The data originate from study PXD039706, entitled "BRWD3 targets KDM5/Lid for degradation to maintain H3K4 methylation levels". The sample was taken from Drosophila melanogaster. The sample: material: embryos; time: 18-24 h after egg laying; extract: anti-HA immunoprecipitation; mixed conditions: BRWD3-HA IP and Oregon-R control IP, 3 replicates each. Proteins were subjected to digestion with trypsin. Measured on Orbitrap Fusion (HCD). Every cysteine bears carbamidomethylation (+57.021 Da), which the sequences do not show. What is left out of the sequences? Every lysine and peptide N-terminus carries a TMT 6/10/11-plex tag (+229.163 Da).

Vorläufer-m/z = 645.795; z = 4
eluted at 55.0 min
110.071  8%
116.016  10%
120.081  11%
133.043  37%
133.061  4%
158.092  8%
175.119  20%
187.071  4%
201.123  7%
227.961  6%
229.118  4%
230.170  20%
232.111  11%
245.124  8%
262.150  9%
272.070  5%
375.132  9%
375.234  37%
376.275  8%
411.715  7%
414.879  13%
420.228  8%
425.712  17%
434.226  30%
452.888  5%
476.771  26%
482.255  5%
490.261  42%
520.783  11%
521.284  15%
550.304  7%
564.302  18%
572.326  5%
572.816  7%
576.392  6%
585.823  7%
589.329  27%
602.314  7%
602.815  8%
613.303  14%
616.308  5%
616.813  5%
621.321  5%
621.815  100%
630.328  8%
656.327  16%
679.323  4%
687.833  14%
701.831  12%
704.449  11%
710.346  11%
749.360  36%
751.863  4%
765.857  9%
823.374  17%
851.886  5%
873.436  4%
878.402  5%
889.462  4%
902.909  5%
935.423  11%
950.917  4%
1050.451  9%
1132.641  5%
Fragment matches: 110.071 [Imm-H], 120.081 [Imm-F], 133.043 [Imm-C(cam)], 158.092 [y1-NH3], 175.119 [y1], 187.071 [internal GE], 201.123 [internal LS], 229.118 [internal DL], 230.170 [tag ion], 245.124 [y2-NH3], 262.150 [y2], 375.132 [internal CVD], 375.234 [y3], 414.879 [b8+++], 425.712 [b5-NH3++], 434.226 [b5++], 482.255 [b6-NH3++], 490.261 [y4], 564.302 [b7++], 589.329 [y5], 613.303 [b8-NH3++], 616.308 [b3-NH3], 621.815 [b8++], 701.831 [b9++], 749.360 [y6], 765.857 [b10++], 823.374 [b11++], 851.886 [b12++], 878.402 [y7], 935.423 [y8], 1050.451 [y9]
Candidate: SCRPHLFDCQDGECVDLSR (0.99)
Molecular formula: C102[13C]4H167N32[15N]O36S3
Share of listed intensity explained: 68%
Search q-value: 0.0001
Order taken from the database: S1-H5, L6-F7